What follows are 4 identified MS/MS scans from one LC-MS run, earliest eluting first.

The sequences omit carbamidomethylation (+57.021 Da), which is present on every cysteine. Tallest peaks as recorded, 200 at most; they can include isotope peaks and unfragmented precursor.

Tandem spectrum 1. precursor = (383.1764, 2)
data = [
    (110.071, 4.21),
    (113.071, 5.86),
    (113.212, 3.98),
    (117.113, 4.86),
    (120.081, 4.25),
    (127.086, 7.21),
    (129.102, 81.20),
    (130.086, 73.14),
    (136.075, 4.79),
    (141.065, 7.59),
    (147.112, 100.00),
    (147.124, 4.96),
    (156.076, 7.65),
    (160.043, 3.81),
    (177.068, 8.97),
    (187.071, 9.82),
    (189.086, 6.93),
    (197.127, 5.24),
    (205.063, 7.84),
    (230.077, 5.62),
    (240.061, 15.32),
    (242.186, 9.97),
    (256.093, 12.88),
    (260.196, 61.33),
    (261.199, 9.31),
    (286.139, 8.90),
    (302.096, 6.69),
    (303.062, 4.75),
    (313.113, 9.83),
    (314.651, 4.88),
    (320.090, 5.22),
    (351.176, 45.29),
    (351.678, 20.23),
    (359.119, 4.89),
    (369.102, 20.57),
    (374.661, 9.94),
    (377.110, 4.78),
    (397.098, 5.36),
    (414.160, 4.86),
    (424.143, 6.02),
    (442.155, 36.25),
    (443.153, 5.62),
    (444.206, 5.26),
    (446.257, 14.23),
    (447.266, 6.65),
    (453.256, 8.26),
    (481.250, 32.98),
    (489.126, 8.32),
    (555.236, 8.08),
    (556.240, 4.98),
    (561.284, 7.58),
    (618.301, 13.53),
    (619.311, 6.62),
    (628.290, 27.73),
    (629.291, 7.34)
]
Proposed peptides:
  M[Oxidation]GDGEIK - 99%
Elemental formula: C30H52N8O13S
Calculated monoisotopic mass: 764.3375 Da
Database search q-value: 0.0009
Neutral mass: 764.338 Da
Fragment ions: y1-H2O+ = 129.102; y1-NH3+ = 130.086; b2-CH4SO+ = 141.065; y1+ = 147.112; a2+ = 177.068; b2+ = 205.063; internal GDG = 230.077; y2-H2O+ = 242.186; b3-CH4SO+ = 256.093; y2+ = 260.196; y2+ isotope = 261.199; internal DGE = 302.096; b4-CH4SO+ = 313.113; b3+ = 320.090; p-CH4SO++ = 351.176; p-CH4SO++ isotope = 351.678; internal GDGE = 359.119; p-NH3++ = 374.661; b4+ = 377.110; b5-CH4SO+ = 442.155; y4+ = 446.257; b6-CH4SO+ = 555.236; b6-CH4SO+ isotope = 556.240; y5+ = 561.284; y6+ = 618.301

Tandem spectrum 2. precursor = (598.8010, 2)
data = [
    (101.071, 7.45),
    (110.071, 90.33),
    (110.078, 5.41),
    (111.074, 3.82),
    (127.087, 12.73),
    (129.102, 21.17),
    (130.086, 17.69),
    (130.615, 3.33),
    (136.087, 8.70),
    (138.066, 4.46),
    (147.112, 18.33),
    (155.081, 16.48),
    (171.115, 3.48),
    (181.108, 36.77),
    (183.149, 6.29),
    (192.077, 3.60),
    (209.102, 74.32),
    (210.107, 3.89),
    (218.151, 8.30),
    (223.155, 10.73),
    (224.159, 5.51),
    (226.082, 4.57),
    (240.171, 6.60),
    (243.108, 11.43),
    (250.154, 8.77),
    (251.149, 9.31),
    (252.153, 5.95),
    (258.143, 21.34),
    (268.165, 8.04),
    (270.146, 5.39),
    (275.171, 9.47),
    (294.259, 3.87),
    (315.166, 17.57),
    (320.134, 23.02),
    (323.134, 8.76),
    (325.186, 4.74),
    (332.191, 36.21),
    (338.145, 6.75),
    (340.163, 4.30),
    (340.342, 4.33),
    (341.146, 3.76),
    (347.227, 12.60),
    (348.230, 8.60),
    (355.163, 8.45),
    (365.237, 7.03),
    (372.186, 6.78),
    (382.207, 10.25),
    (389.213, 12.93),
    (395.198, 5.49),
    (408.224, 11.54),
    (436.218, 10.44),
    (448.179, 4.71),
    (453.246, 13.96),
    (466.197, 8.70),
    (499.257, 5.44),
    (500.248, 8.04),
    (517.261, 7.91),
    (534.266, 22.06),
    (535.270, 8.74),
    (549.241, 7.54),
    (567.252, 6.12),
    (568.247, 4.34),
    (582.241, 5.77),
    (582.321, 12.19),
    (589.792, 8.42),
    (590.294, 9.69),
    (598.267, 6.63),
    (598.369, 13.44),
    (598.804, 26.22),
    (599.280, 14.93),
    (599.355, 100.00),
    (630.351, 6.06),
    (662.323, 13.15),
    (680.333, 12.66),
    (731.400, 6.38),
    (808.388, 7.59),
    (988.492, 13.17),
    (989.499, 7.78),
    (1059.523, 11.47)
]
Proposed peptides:
  HAEQTLQNQK - 99%
Elemental formula: C49H81N17O18
Calculated monoisotopic mass: 1195.5945 Da
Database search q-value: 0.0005
Neutral mass: 1195.587 Da
Fragment ions: immonium Q = 101.071; immonium H = 110.071; immonium H isotope = 111.074; y1-H2O+ = 129.102; y1-NH3+ = 130.086; y1+ = 147.112; a2+ = 181.108; b2+ = 209.102; b2+ isotope = 210.107; internal QN = 243.108; y2-NH3+ = 258.143; y2+ = 275.171; b3-H2O+ = 320.134; b3+ = 338.145; y3-NH3+ = 372.186; y3+ = 389.213; b4+ = 466.197; y4-H2O+ = 499.257; y4-NH3+ = 500.248; y4+ = 517.261; b5-H2O+ = 549.241; b5+ = 567.252; p-H2O++ = 589.792; p-NH3++ = 590.294; p++ = 598.804; y5+ = 630.351; b6-H2O+ = 662.323; b6+ = 680.333; y6+ = 731.400; b7+ = 808.388; y8+ = 988.492; y8+ isotope = 989.499; y9+ = 1059.523

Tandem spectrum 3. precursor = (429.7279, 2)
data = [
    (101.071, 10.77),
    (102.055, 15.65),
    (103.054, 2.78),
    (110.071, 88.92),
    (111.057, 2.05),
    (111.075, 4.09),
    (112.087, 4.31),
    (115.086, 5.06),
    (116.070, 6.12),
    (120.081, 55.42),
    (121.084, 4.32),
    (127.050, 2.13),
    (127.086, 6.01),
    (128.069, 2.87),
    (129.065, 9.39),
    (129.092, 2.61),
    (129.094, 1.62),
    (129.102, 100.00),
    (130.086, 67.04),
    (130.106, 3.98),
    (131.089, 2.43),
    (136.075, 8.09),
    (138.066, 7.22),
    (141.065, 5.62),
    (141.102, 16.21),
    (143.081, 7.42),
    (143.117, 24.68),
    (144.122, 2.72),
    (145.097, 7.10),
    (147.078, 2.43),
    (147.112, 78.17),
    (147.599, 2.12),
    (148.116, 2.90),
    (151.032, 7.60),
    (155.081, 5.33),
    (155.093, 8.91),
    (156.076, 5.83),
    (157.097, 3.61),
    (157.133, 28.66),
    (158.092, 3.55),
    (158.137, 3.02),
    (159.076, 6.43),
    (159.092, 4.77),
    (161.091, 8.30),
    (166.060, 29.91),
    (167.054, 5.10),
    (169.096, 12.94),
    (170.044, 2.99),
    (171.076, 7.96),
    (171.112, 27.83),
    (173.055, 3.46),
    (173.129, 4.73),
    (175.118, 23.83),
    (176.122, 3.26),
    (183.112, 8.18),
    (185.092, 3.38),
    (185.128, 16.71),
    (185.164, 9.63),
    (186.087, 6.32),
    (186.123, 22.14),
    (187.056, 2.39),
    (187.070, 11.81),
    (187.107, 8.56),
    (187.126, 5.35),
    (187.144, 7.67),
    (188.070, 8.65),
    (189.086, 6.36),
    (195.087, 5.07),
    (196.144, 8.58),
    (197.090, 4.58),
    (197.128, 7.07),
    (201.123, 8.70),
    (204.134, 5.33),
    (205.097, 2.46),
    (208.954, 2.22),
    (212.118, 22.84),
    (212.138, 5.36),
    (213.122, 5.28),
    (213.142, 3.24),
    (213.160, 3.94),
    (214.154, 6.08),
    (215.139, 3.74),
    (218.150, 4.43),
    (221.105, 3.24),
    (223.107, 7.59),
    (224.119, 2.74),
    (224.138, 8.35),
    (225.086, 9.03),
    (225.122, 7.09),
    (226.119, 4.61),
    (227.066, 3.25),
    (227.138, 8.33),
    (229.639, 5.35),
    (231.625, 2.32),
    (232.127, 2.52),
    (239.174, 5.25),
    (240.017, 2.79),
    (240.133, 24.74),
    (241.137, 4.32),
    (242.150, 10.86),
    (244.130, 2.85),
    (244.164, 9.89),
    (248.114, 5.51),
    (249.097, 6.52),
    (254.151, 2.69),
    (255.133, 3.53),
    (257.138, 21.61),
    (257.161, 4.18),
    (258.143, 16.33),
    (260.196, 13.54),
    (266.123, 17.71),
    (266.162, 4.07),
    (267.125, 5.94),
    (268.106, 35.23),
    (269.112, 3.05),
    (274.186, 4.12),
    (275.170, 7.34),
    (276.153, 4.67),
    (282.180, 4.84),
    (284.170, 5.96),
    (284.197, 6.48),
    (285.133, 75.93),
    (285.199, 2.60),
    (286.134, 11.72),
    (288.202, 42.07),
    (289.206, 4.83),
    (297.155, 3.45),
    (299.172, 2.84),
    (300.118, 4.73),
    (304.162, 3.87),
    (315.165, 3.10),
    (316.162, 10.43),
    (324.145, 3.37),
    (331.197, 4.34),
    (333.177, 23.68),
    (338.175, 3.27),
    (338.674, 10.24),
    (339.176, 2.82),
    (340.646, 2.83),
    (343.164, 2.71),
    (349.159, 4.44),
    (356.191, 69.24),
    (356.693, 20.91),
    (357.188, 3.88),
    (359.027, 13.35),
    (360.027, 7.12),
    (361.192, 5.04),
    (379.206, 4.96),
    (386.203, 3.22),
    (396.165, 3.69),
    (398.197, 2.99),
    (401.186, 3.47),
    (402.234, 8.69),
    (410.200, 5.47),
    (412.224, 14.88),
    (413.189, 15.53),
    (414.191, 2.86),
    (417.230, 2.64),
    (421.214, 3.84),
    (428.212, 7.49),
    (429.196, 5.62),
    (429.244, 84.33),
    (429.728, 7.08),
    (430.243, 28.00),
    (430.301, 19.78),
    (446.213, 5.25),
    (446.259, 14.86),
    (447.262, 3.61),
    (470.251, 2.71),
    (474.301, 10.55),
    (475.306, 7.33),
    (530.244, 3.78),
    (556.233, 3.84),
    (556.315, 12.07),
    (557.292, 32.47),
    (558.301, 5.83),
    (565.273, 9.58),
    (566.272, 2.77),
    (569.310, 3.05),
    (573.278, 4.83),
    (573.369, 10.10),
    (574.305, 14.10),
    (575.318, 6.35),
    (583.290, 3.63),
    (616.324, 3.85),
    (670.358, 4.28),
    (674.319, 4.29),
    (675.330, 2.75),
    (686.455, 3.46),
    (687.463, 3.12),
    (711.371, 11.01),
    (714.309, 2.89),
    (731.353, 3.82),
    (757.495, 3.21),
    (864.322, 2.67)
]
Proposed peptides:
  FHQLGEK - 99%
Elemental formula: C39H59N11O11
Calculated monoisotopic mass: 857.4396 Da
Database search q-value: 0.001
Neutral mass: 857.441 Da
Fragment ions: immonium Q = 101.071; immonium E = 102.055; immonium H = 110.071; immonium H isotope = 111.075; immonium F = 120.081; immonium F isotope = 121.084; y1-H2O+ = 129.102; y1-NH3+ = 130.086; y1-H2O+ isotope = 130.106; y1-NH3+ isotope = 131.089; y1+ = 147.112; y1+ isotope = 148.116; b4-NH3++ = 255.133; a2+ = 257.138; y2-H2O+ = 258.143; y2+ = 276.153; b2+ = 285.133; b2+ isotope = 286.134; internal QLG = 299.172; y3-H2O+ = 315.165; y3+ = 333.177; y6++ = 356.191; y6++ isotope = 356.693; internal HQL = 379.206; b3-NH3+ = 396.165; b3+ = 413.189; b3+ isotope = 414.191; p-NH3++ = 421.214; internal QLGE = 428.212; p++ = 429.728; y4+ = 446.259; y4+ isotope = 447.262; y5-H2O+ = 556.315; y5-NH3+ = 557.292; b5+ = 583.290; y6+ = 711.371

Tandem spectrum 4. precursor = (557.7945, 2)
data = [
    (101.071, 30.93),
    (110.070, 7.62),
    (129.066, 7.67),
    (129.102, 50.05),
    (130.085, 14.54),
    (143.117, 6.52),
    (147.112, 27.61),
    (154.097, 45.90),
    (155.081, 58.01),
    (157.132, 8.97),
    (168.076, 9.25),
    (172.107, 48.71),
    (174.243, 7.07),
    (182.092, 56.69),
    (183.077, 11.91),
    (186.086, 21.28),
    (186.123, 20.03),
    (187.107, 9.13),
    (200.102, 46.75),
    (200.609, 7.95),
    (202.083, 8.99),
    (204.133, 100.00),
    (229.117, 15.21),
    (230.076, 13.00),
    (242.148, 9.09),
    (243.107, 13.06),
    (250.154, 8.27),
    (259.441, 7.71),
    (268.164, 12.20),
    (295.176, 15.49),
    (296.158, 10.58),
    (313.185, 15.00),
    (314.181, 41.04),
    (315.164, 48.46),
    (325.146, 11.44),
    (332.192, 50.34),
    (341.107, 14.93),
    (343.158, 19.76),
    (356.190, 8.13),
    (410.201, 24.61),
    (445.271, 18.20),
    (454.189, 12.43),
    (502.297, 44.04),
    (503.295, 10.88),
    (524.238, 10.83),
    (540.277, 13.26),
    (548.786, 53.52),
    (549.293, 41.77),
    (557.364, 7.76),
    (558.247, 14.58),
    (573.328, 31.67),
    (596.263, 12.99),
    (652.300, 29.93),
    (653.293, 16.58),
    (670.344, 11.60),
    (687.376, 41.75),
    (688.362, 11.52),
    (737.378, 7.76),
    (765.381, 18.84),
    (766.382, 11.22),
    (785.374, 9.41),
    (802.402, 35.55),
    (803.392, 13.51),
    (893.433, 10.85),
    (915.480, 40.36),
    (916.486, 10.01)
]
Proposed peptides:
  QALDNAGLQGK - 99%
Elemental formula: C46H79N15O17
Calculated monoisotopic mass: 1113.5778 Da
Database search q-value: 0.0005
Neutral mass: 1113.574 Da
Fragment ions: a1+ = 101.071; internal AG = 129.066; y1-H2O+ = 129.102; y1-NH3+ = 130.085; y1+ = 147.112; a2+ = 172.107; b2-H2O+ = 182.092; b2-NH3+ = 183.077; internal NA = 186.086; y2-H2O+ = 186.123; y2-NH3+ = 187.107; b2+ = 200.102; internal DN-CO = 202.083; y2+ = 204.133; internal LD = 229.117; internal DN = 230.076; internal LQ = 242.148; internal NAG = 243.107; b3-H2O+ = 295.176; b3-NH3+ = 296.158; b3+ = 313.185; y3-H2O+ = 314.181; y3-NH3+ = 315.164; y3+ = 332.192; internal LDN = 343.158; internal NAGL = 356.190; b4-H2O+ = 410.201; y4+ = 445.271; y5+ = 502.297; b5-H2O+ = 524.238; p-H2O++ = 548.786; p-H2O++ isotope = 549.293; y6+ = 573.328; b6-NH3+ = 596.263; b7-H2O+ = 652.300; b7-NH3+ = 653.293; y7-NH3+ = 670.344; y7+ = 687.376; b8-H2O+ = 765.381; b8-H2O+ isotope = 766.382; y8-NH3+ = 785.374; y8+ = 802.402; b9-H2O+ = 893.433; y9+ = 915.480; y9+ isotope = 916.486

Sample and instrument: Peptides were produced with trypsin as the protease. Mass spectrometer: Q Exactive. Fragmentation method: HCD.